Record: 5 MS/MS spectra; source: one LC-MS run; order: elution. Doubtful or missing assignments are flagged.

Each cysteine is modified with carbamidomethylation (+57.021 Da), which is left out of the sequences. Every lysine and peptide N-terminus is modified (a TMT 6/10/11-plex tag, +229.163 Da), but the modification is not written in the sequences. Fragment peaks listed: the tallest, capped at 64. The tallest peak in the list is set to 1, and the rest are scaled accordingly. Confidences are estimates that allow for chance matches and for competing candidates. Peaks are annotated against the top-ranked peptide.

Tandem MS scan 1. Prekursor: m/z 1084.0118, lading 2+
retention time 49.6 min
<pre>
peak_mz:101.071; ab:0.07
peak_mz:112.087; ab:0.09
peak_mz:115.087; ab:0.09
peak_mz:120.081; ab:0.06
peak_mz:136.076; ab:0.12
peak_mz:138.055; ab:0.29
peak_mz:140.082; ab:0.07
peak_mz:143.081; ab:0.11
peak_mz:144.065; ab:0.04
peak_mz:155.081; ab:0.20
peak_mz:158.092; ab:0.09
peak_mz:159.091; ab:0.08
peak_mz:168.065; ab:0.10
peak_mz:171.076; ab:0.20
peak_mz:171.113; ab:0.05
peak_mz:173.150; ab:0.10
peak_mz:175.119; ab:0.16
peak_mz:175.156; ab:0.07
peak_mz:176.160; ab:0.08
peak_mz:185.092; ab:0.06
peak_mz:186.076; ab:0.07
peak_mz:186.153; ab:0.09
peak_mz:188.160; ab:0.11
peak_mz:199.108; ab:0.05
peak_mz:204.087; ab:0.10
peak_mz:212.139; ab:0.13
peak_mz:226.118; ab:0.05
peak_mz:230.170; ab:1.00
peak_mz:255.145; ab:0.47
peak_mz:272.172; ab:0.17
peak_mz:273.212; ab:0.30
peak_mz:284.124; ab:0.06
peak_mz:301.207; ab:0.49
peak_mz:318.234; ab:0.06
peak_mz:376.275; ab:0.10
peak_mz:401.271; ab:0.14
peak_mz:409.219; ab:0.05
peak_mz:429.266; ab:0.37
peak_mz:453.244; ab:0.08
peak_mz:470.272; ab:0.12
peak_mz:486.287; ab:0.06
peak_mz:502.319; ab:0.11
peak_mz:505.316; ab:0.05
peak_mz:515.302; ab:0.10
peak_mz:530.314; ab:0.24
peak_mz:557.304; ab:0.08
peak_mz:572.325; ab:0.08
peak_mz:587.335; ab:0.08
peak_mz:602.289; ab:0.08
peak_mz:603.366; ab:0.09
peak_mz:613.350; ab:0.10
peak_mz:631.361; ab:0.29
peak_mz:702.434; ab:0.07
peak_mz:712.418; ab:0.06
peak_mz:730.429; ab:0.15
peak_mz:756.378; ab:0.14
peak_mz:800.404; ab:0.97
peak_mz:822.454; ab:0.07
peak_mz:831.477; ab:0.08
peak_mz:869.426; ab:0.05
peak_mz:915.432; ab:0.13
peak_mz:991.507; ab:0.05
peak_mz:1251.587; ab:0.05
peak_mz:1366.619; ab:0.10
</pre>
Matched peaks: 175.119 = y1 +R | 272.172 = y2 +P | 470.272 = y4 +PT | 557.304 = y5 +S | 800.404 = y7 +GW | 915.432 = y8 +N[Deamidated] | 301.207 = b1 +A | 429.266 = b2 +Q | 530.314 = b3 +T | 631.361 = b4 +T | 730.429 = b5 +V | 831.477 = b6 +T | 991.507 = b7 +C | 1251.587 = b9 +ME | 1366.619 = b10 +N[Deamidated] | 158.092 = y1-NH3 | 255.145 = y2-NH3 | 453.244 = y4-NH3 | 613.350 = b4-H2O | 712.418 = b5-H2O | 273.212 = a1 | 401.271 = a2 | 502.319 = a3 | 603.366 = a4 | 702.434 = a5 | 171.113 = internal-PT-CO | 185.092 = internal-SP | 199.108 = internal-PT | 101.071 = imm(Q) | 112.087 = imm(R-NH3) | 159.091 = imm(W) | 230.170 = whole tag
Possible identities:
- AQTTVTCMEN[Deamidated]GWSPTPR picked at isotope +1 | very likely, 90%
Precursor neutral mass: 2166.009 Da (M+1 peak)

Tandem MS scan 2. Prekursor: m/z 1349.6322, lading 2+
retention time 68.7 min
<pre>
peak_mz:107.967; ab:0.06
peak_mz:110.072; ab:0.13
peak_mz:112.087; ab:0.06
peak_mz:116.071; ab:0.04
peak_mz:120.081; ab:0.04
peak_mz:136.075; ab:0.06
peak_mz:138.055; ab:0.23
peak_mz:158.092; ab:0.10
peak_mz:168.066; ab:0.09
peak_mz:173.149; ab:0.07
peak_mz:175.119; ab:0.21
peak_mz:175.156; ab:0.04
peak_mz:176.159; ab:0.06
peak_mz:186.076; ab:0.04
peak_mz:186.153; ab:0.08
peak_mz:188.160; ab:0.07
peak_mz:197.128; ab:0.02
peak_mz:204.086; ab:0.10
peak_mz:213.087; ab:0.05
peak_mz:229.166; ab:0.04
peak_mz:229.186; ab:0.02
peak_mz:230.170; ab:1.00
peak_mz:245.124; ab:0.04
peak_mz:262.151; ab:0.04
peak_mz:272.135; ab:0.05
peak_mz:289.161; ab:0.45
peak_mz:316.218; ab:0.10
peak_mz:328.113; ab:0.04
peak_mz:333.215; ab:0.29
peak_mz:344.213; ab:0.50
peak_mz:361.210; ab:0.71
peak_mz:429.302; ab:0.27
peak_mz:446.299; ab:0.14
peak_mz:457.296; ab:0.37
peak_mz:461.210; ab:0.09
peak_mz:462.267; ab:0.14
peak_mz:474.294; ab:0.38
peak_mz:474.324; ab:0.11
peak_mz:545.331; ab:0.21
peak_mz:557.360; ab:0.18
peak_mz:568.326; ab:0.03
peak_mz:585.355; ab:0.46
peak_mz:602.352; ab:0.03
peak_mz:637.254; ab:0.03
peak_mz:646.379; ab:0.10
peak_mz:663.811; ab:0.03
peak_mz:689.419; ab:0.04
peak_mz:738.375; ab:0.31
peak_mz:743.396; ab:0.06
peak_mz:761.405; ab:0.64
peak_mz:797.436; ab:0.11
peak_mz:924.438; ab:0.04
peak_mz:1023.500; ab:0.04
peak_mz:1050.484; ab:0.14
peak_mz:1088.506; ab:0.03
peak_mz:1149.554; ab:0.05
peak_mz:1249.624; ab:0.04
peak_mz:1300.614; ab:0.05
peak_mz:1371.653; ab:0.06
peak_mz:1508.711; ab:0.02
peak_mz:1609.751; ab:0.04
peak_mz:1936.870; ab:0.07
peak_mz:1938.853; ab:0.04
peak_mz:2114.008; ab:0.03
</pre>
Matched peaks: 175.119 = y1 +R | 262.151 = y2 +S | 462.267 = y4 +SL | 738.375 = y6 +FE | 924.438 = y8 +AD | 1023.500 = y9 +V | 1300.614 = y11 +YN | 1371.653 = y12 +A | 1508.711 = y13 +H | 1609.751 = y14 +T | 1936.870 = y17 +PDD | 361.210 = b1 +M | 474.294 = b2 +I | 545.331 = b3 +A | 646.379 = b4 +T | 761.405 = b5 +D | 1088.506 = b8 +PDD | 158.092 = y1-NH3 | 245.124 = y2-NH3 | 743.396 = b5-H2O | 333.215 = a1 | 446.299 = a2 | 213.087 = internal-DP | 328.113 = internal-DPD | 637.254 = internal-PDDTHA | 110.072 = imm(H) | 112.087 = imm(R-NH3) | 120.081 = imm(F) | 136.075 = imm(Y) | 230.170 = whole tag
Possible identities:
- MIATDPDDTHAYNVADFESLSR picked at isotope +1 | near certain, 99%
Precursor neutral mass: 2697.250 Da (M+1 peak)

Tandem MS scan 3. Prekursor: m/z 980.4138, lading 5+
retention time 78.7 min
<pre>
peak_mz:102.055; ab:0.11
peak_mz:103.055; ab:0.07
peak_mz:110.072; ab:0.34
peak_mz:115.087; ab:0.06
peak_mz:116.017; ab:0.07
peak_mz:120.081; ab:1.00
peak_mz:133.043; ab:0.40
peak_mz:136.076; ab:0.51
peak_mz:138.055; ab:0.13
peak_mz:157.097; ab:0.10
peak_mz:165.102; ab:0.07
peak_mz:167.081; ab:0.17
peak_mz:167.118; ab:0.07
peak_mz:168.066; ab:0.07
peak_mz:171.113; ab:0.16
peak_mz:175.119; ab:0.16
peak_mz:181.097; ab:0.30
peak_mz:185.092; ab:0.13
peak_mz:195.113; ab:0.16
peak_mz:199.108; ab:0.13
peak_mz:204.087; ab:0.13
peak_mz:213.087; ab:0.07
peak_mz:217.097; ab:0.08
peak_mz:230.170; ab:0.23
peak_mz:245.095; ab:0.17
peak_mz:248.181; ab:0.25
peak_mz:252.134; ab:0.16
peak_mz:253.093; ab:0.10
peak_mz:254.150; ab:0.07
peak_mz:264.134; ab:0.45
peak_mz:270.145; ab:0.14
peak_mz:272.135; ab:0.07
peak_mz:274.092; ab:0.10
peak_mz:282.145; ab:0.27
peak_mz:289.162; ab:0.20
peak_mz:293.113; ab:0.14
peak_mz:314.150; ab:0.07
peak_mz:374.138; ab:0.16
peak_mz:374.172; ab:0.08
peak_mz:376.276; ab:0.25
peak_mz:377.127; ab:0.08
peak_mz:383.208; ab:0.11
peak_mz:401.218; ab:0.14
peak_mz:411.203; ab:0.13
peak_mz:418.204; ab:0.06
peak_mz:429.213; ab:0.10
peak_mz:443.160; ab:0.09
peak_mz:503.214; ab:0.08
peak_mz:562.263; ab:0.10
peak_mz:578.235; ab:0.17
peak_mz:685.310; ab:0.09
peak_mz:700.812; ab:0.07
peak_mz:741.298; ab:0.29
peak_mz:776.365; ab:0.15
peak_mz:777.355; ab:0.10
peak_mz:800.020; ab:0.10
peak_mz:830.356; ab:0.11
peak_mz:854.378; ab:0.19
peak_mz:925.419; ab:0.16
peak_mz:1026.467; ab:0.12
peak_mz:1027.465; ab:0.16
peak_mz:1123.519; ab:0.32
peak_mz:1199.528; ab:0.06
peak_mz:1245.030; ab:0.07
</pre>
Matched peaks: 175.119 = y1 +R | 289.162 = y2 +N | 418.204 = y3 +E | 578.235 = y4 +C | 741.298 = y5 +Y | 854.378 = y6 +L | 925.419 = y7 +A | 1026.467 = y8 +T | 1123.519 = y9 +P | 562.263 = y9(2+) | 776.365 = y13(2+) | 272.135 = y2-NH3 | 700.812 = b10-H2O(2+) | 1245.030 = b18-H2O(2+) | 252.134 = internal-PTA-H2O | 264.134 = internal-PPS-H2O | 270.145 = internal-PTA | 282.145 = internal-PPS | 374.138 = internal-PM[Oxidation]E | 383.208 = internal-WTI-H2O | 401.218 = internal-WTI | 429.213 = internal-PPSF | 102.055 = imm(E) | 110.072 = imm(H) | 120.081 = imm(F) | 133.043 = imm(C(cam)) | 136.076 = imm(Y) | 230.170 = whole tag
Possible identities:
- Q[Deamidated]VYEVHDSDDWTIHDFECPM[Oxidation]ECFCPPSFPTALYCENR | toss-up, 40%
- QVYEVHDSDDWTIHDFECPM[Oxidation]ECFCPPSFPTALYCENR picked at isotope +1 | long shot, 25%
- QVYEVHDSDDWTIHDFECP[Oxidation]MECFCPPSFPTALYCENR picked at isotope +1 | long shot, 10%
- something unlisted | long shot, 25%
Precursor neutral mass: 4897.033 Da

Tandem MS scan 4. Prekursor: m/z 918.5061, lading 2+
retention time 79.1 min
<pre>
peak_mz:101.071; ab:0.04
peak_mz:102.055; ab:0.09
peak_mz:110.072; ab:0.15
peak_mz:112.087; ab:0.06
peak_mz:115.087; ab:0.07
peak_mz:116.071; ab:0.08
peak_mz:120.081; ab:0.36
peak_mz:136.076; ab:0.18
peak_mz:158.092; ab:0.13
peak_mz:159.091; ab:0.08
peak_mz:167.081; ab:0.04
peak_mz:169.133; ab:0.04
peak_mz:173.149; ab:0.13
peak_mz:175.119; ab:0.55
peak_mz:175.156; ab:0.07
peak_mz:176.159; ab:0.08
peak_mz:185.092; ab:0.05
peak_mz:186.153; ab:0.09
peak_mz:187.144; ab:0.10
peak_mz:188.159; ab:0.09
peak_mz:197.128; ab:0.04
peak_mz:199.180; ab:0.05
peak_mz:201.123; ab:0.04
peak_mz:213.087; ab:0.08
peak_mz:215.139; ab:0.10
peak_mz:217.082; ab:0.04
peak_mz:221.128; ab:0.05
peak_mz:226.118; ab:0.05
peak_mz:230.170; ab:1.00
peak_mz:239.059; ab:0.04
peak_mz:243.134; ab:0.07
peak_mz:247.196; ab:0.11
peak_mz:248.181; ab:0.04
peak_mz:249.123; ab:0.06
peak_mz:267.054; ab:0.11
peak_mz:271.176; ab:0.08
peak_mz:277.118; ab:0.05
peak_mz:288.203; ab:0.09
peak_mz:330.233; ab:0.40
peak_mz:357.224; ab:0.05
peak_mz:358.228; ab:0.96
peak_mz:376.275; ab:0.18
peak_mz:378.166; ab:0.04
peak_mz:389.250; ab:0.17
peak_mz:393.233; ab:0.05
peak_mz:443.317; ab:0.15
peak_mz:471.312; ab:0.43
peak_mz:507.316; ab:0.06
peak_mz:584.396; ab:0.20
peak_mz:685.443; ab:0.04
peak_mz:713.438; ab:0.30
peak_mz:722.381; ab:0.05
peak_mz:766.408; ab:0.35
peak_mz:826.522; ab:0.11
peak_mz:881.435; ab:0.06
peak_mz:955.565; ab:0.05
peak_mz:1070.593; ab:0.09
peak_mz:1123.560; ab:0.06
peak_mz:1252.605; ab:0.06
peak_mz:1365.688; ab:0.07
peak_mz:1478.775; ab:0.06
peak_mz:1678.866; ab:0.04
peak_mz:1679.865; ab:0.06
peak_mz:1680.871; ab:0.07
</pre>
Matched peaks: 175.119 = y1 +R | 288.203 = y2 +L | 389.250 = y3 +T | 766.408 = y6 +TFE | 881.435 = y7 +D | 1123.560 = y9 +IE | 1252.605 = y10 +E | 1365.688 = y11 +I | 1478.775 = y12 +I | 358.228 = b1 +Q | 471.312 = b2 +I | 584.396 = b3 +I | 713.438 = b4 +E | 826.522 = b5 +I | 955.565 = b6 +E | 1070.593 = b7 +D | 158.092 = y1-NH3 | 271.176 = y2-NH3 | 330.233 = a1 | 443.317 = a2 | 685.443 = a4 | 187.144 = internal-TL-CO | 197.128 = internal-TL-H2O | 215.139 = internal-TL | 217.082 = internal-DT | 221.128 = internal-TF-CO | 243.134 = internal-IE | 249.123 = internal-TF | 277.118 = internal-FE | 378.166 = internal-TFE | 101.071 = imm(Q) | 102.055 = imm(E) | 112.087 = imm(R-NH3) | 120.081 = imm(F) | 230.170 = whole tag
Possible identities:
- QIIEIEDTFETLR | very likely, 90%
Precursor neutral mass: 1834.998 Da

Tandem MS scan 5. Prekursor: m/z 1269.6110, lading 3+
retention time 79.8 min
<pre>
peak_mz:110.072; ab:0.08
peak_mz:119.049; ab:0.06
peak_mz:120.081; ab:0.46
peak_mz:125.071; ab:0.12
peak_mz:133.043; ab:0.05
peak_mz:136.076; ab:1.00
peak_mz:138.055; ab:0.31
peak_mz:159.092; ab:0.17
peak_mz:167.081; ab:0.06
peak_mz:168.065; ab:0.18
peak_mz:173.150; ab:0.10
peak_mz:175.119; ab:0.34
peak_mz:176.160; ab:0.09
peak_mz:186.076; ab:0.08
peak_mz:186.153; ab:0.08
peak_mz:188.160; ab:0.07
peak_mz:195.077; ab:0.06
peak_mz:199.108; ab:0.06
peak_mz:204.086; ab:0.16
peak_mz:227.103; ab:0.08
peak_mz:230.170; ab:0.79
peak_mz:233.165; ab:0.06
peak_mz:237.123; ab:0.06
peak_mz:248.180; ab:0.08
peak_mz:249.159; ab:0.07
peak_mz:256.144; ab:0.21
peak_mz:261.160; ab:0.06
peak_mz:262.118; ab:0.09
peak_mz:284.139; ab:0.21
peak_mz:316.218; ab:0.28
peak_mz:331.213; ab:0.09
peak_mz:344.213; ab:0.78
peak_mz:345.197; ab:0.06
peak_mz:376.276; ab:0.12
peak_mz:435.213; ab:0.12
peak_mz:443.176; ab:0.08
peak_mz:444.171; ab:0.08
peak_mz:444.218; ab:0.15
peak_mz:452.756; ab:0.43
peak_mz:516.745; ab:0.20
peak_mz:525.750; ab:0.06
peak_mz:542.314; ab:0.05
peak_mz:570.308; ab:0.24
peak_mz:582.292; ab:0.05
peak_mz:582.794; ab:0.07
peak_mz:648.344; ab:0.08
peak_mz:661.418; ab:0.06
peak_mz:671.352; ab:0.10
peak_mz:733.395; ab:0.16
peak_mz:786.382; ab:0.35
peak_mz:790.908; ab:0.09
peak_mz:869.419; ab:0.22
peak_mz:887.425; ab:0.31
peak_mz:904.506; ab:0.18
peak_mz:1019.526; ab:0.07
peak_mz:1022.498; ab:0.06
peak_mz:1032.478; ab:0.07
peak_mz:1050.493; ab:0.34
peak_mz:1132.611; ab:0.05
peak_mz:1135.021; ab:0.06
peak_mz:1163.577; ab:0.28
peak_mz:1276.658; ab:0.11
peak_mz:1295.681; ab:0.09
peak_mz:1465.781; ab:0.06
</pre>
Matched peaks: 175.119 = y1 +R | 661.418 = y3 +KE | 331.213 = y3(2+) | 904.506 = y5 +NE | 452.756 = y5(2+) | 1019.526 = y6 +D | 1132.611 = y7 +L | 1295.681 = y8 +Y | 648.344 = y8(2+) | 1465.781 = y10 +AV | 733.395 = y10(2+) | 790.908 = y11(2+) +D | 344.213 = b1 +N | 570.308 = b3 +PE | 671.352 = b4 +T | 786.382 = b5 +D | 887.425 = b6 +T | 1050.493 = b7 +Y | 1163.577 = b8 +I | 1276.658 = b9 +L | 869.419 = b6-H2O | 1032.478 = b7-H2O | 316.218 = a1 | 542.314 = a3 | 1022.498 = a7 | 199.108 = internal-PE-CO | 227.103 = internal-PE | 233.165 = internal-LF-CO | 256.144 = internal-PW-CO | 261.160 = internal-LF | 262.118 = internal-FN | 284.139 = internal-PW | 443.176 = internal-PETD | 444.171 = internal-PWC | 120.081 = imm(F) | 133.043 = imm(C(cam)) | 136.076 = imm(Y) | 159.092 = imm(W) | 230.170 = whole tag
Possible identities:
- NPETDTYILFNPWCEDDAVYLDNEKER picked at isotope +2 | near certain, 99%
Precursor neutral mass: 3805.811 Da (M+2 peak)

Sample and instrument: Sample origin: Homo sapiens. Sample conditions: run type: fraction series; material: corneal stroma tissue (surgical lenticule); clinical group: myopia; tmt channels: low myopia (3 pools) and high myopia (3 pools); fraction: fraction 5. Protease for the digest: trypsin. For these measurements the instrument was Q Exactive and fragmentation was done by HCD.